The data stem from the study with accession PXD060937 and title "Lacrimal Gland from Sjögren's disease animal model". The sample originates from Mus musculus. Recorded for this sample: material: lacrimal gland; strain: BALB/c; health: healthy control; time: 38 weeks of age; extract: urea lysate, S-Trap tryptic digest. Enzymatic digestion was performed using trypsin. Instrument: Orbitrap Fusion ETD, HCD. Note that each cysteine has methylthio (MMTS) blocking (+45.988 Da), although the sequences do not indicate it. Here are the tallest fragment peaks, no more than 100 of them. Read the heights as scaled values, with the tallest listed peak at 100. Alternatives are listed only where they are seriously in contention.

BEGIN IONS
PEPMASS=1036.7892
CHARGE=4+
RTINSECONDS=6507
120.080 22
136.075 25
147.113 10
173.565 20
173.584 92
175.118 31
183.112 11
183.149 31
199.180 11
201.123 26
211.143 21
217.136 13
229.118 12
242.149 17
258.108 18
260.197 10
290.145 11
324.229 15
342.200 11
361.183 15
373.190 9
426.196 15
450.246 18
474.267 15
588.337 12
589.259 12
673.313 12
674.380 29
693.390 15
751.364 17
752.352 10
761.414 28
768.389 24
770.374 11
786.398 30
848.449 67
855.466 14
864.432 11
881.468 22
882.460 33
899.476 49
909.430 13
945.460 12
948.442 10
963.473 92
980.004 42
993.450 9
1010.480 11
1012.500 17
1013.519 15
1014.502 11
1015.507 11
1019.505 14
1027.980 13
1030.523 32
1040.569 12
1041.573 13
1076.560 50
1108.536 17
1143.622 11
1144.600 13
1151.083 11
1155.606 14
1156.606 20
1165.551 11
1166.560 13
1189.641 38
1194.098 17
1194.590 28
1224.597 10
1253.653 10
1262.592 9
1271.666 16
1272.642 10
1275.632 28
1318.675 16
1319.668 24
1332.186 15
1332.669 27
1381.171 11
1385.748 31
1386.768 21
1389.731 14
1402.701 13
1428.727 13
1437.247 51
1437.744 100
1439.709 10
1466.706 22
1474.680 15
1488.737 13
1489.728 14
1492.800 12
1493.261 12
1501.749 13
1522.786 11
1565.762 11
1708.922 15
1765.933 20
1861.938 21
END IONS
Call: QDLTQSLIMIQPILYSYSFHGPPEPVLLDSSSILADR
Est. probability: 98%
Also possible: n/a
Share of listed intensity explained: 57%; Protein match: Protein transport protein Sec23B (Sec23b, Q9D662); Observed mass: 4143.128 Da; Stretches of unproven order: Q1-S6, P12-I13, S16-H20, P22-E24, S32-I33
Annotation: 175.118 -> y1+ | 290.145 -> y2+ | 361.183 -> y3+ | 474.267 -> y4+ | 674.380 -> y6+ | 761.414 -> y7+ | 848.449 -> y8+ | 963.473 -> y9+ | 1076.560 -> y10+ | 1189.641 -> y11+ | 1385.748 -> y13+ | 693.390 -> y13++ | 1708.922 -> y16+ | 1765.933 -> y17+ | 1194.098 -> y22++ | 1275.632 -> y23++ | 1332.186 -> y24++ | 1437.247 -> y26++ | 673.313 -> b6+ | 786.398 -> b7+ | 899.476 -> b8+ | 1030.523 -> b9+ | 1143.622 -> b10+ | 1271.666 -> b11+ | 1428.727 -> b25++ | 945.460 -> y9-H2O+ | 768.389 -> b7-H2O+ | 881.468 -> b8-H2O+ | 882.460 -> b8-NH3+ | 1012.500 -> b9-H2O+ | 1253.653 -> b11-H2O+ | 183.112 -> internal SL-H2O | 183.149 -> internal PI-CO | 201.123 -> internal SL | 211.143 -> internal PI | 229.118 -> internal DL | 242.149 -> internal IQ | 324.229 -> internal PIL | 342.200 -> internal LLD | 373.190 -> internal MIQ | 120.080 -> imm(F) | 136.075 -> imm(Y) | 1194.590 -> y22++ isotope | 1437.744 -> y26++ isotope